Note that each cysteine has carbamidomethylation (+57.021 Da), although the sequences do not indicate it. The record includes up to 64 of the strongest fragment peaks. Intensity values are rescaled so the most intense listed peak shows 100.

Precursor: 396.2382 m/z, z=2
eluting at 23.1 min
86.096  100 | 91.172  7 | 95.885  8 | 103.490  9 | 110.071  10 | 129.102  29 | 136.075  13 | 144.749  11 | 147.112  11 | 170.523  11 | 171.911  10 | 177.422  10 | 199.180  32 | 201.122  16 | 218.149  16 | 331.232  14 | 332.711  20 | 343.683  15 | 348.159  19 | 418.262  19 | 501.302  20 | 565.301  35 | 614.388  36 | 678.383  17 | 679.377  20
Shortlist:
  ILM(+15.99)SLAK (prob. 99%)
Precursor error: -0.5 ppm; Share of listed intensity explained: 72%; Cleavages seen: 6 of 6; From protein: High-affinity glutamine permease (GNP1, P48813); Position in protein: 459-465; Order taken from the database: none
What each peak is: [(147.112, "y1"), (218.149, "y2"), (331.232, "y3"), (418.262, "y4"), (565.301, "y5"), (678.383, "y6"), (129.102, "y1-H2O"), (201.122, "y2-NH3"), (501.302, "y5-CH4SO"), (614.388, "y6-CH4SO"), (199.180, "a2"), (348.159, "internal LM(+15.99)S"), (86.096, "imm. L/I")]

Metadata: Source organism: Saccharomyces cerevisiae. Sample details: method: Orbitrap Fusion Lumos, C-terminal FLAG tag dataset. Digestion protease: trypsin.